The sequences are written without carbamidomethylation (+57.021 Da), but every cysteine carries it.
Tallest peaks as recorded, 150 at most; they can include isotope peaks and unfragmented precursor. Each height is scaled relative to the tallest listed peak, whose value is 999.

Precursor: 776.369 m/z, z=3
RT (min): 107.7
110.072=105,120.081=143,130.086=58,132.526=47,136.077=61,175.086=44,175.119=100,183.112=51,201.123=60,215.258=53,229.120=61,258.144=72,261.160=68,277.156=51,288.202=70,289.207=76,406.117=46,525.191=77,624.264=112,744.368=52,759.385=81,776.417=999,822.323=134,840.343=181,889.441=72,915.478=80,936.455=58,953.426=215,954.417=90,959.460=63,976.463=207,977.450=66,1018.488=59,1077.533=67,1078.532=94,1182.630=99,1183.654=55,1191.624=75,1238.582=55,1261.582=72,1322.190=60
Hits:
#1 (ac)-SEHEVSEIIDGLSEQENLEK (prob. 0.35)
Neutral mass: 2326.085 Da
Fragment ions: 110.072 immonium H, 130.086 y1-NH3, 183.112 int(LS-H2O), 201.123 int(LS), 229.120 int(EV), 258.144 y2-H2O, 525.191 b4, 624.264 b5, 744.368 y13++, 822.323 b7-H2O, 840.343 b7, 889.441 y7, 953.426 b8, 976.463 y8, 1238.582 b11, 1261.582 y11

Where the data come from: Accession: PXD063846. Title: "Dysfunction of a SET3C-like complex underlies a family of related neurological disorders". The sample under study is from Mus musculus. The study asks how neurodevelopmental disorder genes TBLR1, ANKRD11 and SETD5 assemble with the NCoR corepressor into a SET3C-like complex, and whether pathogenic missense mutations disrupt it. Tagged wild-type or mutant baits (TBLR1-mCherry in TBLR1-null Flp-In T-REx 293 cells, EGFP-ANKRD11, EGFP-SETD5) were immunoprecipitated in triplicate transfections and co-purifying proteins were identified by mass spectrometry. The digestion used trypsin. Peptide fragmentation: HCD.